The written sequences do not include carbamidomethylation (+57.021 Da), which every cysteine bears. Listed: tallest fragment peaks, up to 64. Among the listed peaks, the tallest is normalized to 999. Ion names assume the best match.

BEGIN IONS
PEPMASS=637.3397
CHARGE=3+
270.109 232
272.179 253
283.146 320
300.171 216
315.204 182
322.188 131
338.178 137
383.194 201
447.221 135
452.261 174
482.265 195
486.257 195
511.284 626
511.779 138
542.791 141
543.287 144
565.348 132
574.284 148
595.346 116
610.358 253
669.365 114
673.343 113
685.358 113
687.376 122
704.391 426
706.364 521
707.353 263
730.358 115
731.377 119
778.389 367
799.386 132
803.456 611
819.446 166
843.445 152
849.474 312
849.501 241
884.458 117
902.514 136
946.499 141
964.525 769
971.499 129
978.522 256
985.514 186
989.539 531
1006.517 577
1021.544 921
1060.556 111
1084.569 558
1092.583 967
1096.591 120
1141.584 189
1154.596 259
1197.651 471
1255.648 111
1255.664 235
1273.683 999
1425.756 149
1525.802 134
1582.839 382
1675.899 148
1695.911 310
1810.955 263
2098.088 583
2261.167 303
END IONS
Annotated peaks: {"y8": 985.514, "y9 +V": 1084.569, "y9²⁺": 542.791, "y10 +L": 1197.651, "y12²⁺ +DG": 685.358, "y14 +GV": 1525.802, "y15 +G": 1582.839, "y16 +L": 1695.911, "y17 +D": 1810.955, "y6-H2O": 731.377}
Best candidate: VDLGGVDGLVHVSELSWK (leaning)

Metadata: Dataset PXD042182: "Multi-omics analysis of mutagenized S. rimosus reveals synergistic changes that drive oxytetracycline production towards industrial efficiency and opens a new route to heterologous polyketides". Organism of origin: Streptomyces rimosus subsp. rimosus. Recorded for this sample: material: cells. The sample was digested using trypsin. Note that the instrument was Q Exactive HF. Fragments with a clear isotope pattern were recalculated as singly charged ions.